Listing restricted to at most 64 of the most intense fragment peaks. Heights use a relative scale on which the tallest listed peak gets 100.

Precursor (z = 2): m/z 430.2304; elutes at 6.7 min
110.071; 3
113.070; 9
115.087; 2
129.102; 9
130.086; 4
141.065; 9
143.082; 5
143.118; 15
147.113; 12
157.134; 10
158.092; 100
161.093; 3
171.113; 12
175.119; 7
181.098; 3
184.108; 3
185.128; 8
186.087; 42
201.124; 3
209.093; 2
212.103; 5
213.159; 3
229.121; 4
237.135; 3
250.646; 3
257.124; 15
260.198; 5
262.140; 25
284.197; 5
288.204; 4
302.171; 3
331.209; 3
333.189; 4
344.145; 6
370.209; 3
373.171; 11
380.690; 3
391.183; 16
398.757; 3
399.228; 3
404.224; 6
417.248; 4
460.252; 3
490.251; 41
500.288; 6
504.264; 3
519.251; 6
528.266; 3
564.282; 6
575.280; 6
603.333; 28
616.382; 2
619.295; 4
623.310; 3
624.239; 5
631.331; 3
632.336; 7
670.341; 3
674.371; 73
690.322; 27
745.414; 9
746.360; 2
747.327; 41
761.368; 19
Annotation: int AA-28 115.087 | y1-18 129.102 | y1-17 130.086 | int AA 143.082 | y1 147.113 | int AI-28 157.134 | a2 158.092 | int AI 185.128 | b2 186.087 | int IV 213.159 | b3 257.124 | y2 262.140 | int AIV 284.197 | y5^2+ 302.171 | int VED 344.145 | b4 370.209 | y3-18 373.171 | y3 391.183 | y4 490.251 | y5 603.333 | y6 674.371 | y7 745.414
Candidate sequences:
- (cam)-GAAIVEDK [0.85]
- something unlisted [0.15]
Mods: carbamidomethylation on the N-terminus
Calculated monoisotopic mass: 858.4447 Da
Precursor mass error: +1.8 ppm
Matched intensity: 62%
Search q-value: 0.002
Measured neutral mass: 858.446 Da

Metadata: Taxon: Scophthalmus maximus. The peptides result from digestion with trypsin. MS instrument: Q Exactive HF | fragmentation: HCD.